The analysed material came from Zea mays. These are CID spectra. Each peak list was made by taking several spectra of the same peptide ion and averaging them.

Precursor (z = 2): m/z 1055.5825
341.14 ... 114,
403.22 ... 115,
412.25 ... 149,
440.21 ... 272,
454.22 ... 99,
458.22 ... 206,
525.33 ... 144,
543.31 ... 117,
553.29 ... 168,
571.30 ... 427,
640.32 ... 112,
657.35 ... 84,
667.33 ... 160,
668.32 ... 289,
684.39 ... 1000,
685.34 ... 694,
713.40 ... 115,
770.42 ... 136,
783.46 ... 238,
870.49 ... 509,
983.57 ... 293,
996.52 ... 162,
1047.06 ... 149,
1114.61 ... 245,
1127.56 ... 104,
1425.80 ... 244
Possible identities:
1. GDVSVLNPTLMISVPAILDR | strong, 90%
Elemental formula: C93H160N24O29S
Intensity explained: 92%
Order taken from the database: G1-V5, P8-L10, P15-I17, L18-R20
Fragment annotation:
341.14: b4-H2O+
403.22: y3+
440.21: b5-H2O+
458.22: b5+
543.31: a6+
553.29: b6-H2O+
571.30: b6+
657.35: a7+
667.33: b7-H2O+
668.32: b7-NH3+
684.39: y6+
685.34: b7+
713.40: y13++
770.42: y14++
783.46: y7+
870.49: y8+
983.57: y9+
996.52: b10+
1047.06: parent-NH3++
1114.61: y10+
1127.56: b11+
1425.80: y13+